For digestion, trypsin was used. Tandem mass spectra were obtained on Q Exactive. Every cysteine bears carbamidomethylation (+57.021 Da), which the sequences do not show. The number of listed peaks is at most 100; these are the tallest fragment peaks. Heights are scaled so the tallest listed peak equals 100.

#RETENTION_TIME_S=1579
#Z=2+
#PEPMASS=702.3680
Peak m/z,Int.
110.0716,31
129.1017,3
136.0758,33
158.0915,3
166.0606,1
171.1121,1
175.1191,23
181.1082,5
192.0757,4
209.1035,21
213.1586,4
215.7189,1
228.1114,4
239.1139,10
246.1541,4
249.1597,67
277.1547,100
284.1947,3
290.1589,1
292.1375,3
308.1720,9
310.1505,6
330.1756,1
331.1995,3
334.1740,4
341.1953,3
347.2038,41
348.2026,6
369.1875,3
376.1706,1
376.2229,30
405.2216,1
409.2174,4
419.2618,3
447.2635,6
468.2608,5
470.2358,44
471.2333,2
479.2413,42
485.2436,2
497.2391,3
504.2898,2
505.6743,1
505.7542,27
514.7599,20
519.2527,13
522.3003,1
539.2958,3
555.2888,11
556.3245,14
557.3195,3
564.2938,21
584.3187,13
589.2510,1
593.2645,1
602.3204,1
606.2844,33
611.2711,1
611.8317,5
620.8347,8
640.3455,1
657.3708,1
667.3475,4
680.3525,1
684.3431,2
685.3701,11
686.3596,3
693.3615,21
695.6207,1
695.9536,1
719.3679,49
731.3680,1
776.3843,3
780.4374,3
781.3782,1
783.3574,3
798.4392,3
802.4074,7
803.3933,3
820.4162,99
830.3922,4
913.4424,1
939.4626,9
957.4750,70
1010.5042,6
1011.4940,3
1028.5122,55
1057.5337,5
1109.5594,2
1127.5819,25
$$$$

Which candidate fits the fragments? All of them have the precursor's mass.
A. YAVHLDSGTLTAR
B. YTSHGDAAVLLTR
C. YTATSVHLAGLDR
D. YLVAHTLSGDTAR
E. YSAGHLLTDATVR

Selected: D, YLVAHTLSGDTAR. Tally of matched b and y ions: 9 for A, 2 for B, 2 for C, 20 for D and 2 for E.

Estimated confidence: very high, 99%
Assignments: {"277.1547": "b2", "820.4162": "y8", "957.4750": "y9", "249.1597": "a2", "1028.5122": "y10", "719.3679": "y7", "470.2358": "y9-H2O^2", "479.2413": "y9^2", "347.2038": "y3", "136.0758": "imm Y", "606.2844": "y6", "110.0716": "imm H", "376.2229": "b3", "505.7542": "y10-H2O^2", "1127.5819": "y11", "175.1191": "y1", "564.2938": "y11^2", "693.3615": "precursor-H2O^2", "209.1035": "internal AH", "514.7599": "y10^2", "556.3245": "a5", "519.2527": "y5", "584.3187": "b5", "685.3701": "b6", "555.2888": "y11-H2O^2", "239.1139": "internal HT", "939.4626": "y9-H2O", "308.1720": "internal VAH", "620.8347": "y12^2", "802.4074": "y8-H2O", "310.1505": "internal AHT", "447.2635": "b4", "1010.5042": "y10-H2O", "181.1082": "internal AH-CO", "611.8317": "y12-H2O^2", "1057.5337": "b10", "409.2174": "internal VAHT", "246.1541": "y2", "213.1586": "internal LV", "284.1947": "internal LVA", "158.0915": "y1-NH3", "803.3933": "y8-NH3", "780.4374": "b7-H2O", "1011.4940": "y10-NH3", "171.1121": "internal VA", "330.1756": "y3-NH3", "657.3708": "a6"}